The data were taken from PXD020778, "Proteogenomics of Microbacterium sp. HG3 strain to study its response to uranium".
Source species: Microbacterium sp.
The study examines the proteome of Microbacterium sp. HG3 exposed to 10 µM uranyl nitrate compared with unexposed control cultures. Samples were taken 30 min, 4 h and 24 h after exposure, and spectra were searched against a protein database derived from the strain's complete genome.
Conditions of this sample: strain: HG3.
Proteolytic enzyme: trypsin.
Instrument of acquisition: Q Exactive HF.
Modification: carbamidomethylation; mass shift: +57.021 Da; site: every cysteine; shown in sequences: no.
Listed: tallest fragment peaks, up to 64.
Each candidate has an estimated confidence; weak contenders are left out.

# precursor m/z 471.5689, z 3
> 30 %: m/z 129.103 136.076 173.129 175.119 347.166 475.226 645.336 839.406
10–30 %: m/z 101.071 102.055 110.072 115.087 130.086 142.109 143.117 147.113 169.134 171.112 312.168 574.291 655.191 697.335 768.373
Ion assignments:
ion	m/z
y1	175.119
y4	475.226
immonium Y	136.076
y3	347.166
b7	839.406
y6	645.336
y5	574.291
b5	697.335
b6	768.373
immonium E	102.055
int. AV-CO	143.117
immonium Q	101.071
int. AV	171.112
First choice: FRTEYAAVQGDR (0.99)
Molecular formula: C61H93N19O20 | Mass error: +0.3 ppm | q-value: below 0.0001 | Source protein: Exodeoxyribonuclease 7 large subunit (xseA, A0A4Y4B819) | Measured neutral mass: 1411.685 Da